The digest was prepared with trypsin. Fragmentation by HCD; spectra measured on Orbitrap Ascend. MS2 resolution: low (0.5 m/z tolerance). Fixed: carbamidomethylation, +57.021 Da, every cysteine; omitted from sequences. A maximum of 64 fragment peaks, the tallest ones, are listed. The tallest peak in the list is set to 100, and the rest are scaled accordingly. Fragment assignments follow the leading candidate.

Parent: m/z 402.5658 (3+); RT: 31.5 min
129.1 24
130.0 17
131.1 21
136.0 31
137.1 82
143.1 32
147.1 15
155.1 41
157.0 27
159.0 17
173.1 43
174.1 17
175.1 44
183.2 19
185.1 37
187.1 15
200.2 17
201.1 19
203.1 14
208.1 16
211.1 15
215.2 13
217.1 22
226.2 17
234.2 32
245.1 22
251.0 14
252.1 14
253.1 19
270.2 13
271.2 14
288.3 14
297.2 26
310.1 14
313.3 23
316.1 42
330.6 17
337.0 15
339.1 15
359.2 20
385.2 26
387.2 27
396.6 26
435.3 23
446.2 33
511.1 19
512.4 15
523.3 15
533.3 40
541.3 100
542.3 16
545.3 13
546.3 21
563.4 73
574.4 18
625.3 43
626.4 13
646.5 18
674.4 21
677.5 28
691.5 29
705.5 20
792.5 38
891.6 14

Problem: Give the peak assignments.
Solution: 155.1 y1 +K[+8.0142], 226.2 y2 +A, 297.2 y3 +A, 541.3 y5 +PF, 271.2 y5^2+, 677.5 y6 +K[+8.0142], 339.1 y6^2+, 792.5 y7 +D, 891.6 y8 +V, 546.3 y10^2+ +SL, 137.1 y1-18, 446.2 y8^2+ or b8-18^2+, 542.3 y5 isotope

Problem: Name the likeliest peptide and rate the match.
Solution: NSLVDK[+8.0142]PFAAK[+8.0142] [99%]

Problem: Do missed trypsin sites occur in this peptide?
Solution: None were missed.